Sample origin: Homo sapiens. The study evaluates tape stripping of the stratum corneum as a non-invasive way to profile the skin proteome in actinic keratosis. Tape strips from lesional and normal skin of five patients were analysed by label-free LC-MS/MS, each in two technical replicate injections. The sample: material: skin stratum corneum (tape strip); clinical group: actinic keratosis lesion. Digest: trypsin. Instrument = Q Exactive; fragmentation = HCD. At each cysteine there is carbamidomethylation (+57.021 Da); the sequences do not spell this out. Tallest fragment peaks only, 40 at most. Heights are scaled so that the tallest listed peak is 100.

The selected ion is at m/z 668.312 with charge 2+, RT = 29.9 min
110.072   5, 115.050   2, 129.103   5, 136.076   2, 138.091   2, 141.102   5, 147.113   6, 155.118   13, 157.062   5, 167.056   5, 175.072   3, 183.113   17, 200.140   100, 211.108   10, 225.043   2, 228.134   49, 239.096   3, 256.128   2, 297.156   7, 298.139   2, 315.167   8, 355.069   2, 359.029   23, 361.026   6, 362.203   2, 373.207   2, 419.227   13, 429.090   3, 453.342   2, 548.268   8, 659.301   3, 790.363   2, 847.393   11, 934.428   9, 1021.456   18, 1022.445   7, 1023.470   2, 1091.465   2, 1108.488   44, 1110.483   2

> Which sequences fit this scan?
NLSSSGNQEGSQK - almost certain, 99%

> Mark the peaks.
* 129.103 = y1-H2O
* 147.113 = y1
* 157.062 = int SS-H2O
* 175.072 = int SS
* 200.140 = a2
* 211.108 = b2-NH3
* 228.134 = b2
* 297.156 = b3-H2O
* 298.139 = b3-NH3
* 315.167 = b3
* 362.203 = y3
* 419.227 = y4
* 548.268 = y5
* 659.301 = precursor-H2O++
* 790.363 = y7
* 847.393 = y8
* 934.428 = y9
* 1021.456 = y10
* 1091.465 = y11-NH3
* 1108.488 = y11

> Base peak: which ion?
The ion a2 accounts for m/z 200.140: the first 2 residues (NL), charge 1+, minus CO.

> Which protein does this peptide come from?
Filaggrin-2 (FLG2, Q5D862), residues 167 to 179.

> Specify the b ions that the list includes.
b2 and b3.